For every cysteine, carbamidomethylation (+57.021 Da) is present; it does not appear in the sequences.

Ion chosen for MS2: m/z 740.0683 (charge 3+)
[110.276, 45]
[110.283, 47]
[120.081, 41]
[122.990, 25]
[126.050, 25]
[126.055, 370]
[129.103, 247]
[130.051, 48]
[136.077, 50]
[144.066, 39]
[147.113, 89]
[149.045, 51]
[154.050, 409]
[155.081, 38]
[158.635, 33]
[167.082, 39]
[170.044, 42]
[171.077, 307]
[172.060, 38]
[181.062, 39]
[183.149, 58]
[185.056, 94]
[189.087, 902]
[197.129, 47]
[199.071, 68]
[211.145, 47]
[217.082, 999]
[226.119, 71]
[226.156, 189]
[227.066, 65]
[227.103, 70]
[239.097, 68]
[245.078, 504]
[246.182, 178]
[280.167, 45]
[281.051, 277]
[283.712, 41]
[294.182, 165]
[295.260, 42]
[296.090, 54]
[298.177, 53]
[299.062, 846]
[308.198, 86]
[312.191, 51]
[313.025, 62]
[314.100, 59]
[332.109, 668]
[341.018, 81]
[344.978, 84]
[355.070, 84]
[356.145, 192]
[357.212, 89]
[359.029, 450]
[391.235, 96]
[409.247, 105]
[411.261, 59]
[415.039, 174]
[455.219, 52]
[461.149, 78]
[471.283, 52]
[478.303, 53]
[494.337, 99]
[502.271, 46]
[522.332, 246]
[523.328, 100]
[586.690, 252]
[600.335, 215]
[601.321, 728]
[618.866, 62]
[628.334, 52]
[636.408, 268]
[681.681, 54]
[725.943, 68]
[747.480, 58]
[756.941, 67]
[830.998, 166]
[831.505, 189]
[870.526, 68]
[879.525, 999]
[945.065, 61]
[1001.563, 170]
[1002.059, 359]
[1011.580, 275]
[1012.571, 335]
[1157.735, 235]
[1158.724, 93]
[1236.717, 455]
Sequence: SEDEPPLTLPKPSLIPQ(+0.98)EVK [99%]
Modified residues: deamidation on Q17
Elemental formula: C100H164N22O34
Share of listed intensity explained: 60%
Bonds covered: 9 of 19
From protein: Ataxin-1 (ATXN1, P54253)
Location: 785-804
Protein's organism: Homo sapiens
Order not shown by the fragments: S1-E2, P6-L9, P10-K11, P12-I15, P16-E18
Interpreted peaks: 129.103 -> y1-H2O | 147.113 -> y1 | 183.149 -> int. PL-CO | 189.087 -> a2 | 199.071 -> b2-H2O | 211.145 -> int. PL | 217.082 -> b2 | 226.156 -> int. PK | 227.066 -> int. ED-H2O | 227.103 -> int. EP | 245.078 -> int. ED | 246.182 -> y2 | 280.167 -> int. PSL-H2O | 294.182 -> int. PLT-H2O | 298.177 -> int. PSL | 308.198 -> int. PPL | 312.191 -> int. PLT | 314.100 -> b3-H2O | 332.109 -> b3 | 356.145 -> int. PQ(+0.98)E | 357.212 -> y3-H2O | 409.247 -> int. PPLT | 411.261 -> int. PSLI | 461.149 -> b4 | 522.332 -> int. PPLTL | 523.328 -> int. PKPSL | 601.321 -> y5 | 618.866 -> y11²⁺ | 636.408 -> int. PKPSLI | 830.998 -> y15²⁺ | 831.505 -> y15²⁺ iso1 | 870.526 -> y16-H2O²⁺ | 879.525 -> y16²⁺ | 1001.563 -> y18²⁺ | 1002.059 -> y18²⁺ iso1 | 1011.580 -> y9 | 1236.717 -> y11

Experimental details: The specimen is from Homo sapiens. Digest: trypsin. For these spectra the fragmentation method was HCD.